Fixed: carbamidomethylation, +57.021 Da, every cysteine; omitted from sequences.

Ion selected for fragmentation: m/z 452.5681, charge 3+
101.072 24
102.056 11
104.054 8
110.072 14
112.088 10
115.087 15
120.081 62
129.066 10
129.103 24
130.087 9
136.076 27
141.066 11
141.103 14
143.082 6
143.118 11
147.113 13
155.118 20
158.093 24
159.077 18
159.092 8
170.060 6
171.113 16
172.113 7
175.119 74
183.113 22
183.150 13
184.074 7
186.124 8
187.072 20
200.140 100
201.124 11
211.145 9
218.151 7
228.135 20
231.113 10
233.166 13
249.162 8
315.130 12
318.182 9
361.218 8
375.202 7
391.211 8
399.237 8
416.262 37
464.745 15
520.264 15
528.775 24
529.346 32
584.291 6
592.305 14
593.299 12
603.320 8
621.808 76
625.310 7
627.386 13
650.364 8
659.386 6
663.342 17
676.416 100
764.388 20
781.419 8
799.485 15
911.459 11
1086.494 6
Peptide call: IGEQFTAMFRR
ID confidence: high
Modified residues: none
Formula: C60H94N18O16S
Share of listed intensity explained: 40%
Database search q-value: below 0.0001
Source protein: Tubulin beta chain (tub-2, P05220)
Position in protein: 381-391
Species: Neurospora crassa
Precursor neutral mass: 1354.682 Da
Ions assigned:
101.072 24 imm. Q
102.056 11 imm. E
104.054 8 imm. M
110.072 14 ?
112.088 10 imm. R-NH3
115.087 15 ?
120.081 62 imm. F
129.066 10 ?
129.103 24 ?
130.087 9 ?
136.076 27 ?
141.066 11 ?
141.103 14 ?
143.082 6 ?
143.118 11 a2
147.113 13 ?
155.118 20 ?
158.093 24 y1-NH3
159.077 18 ?
159.092 8 ?
170.060 6 ?
171.113 16 b2
172.113 7 ?
175.119 74 y1
183.113 22 ?
183.150 13 ?
184.074 7 ?
186.124 8 ?
187.072 20 ?
200.140 100 ?
201.124 11 ?
211.145 9 ?
218.151 7 ?
228.135 20 ?
231.113 10 ?
233.166 13 ?
249.162 8 ?
315.130 12 internal-GEQ
318.182 9 ?
361.218 8 ?
375.202 7 ?
391.211 8 y6²⁺
399.237 8 ?
416.262 37 ?
464.745 15 y7²⁺
520.264 15 y8-NH3²⁺
528.775 24 y8²⁺
529.346 32 ?
584.291 6 y9-H2O²⁺
592.305 14 y4-NH3
593.299 12 y9²⁺
603.320 8 ?
621.808 76 y10²⁺
625.310 7 ?
627.386 13 ?
650.364 8 ?
659.386 6 ?
663.342 17 y5-NH3
676.416 100 ?
764.388 20 y6-NH3
781.419 8 y6
799.485 15 ?
911.459 11 y7-NH3
1086.494 6 ?

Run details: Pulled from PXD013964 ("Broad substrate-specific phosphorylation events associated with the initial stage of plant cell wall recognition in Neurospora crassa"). Taxonomy: Neurospora crassa. Recorded for this sample: strain: FGSC 2489; genotype: wild type; medium: Vogel's salts, pre-grown on 2% sucrose; treatment: cellobiose; dose: 0.5%; time: 2 minute. The protease used was trypsin. The data come from Q Exactive.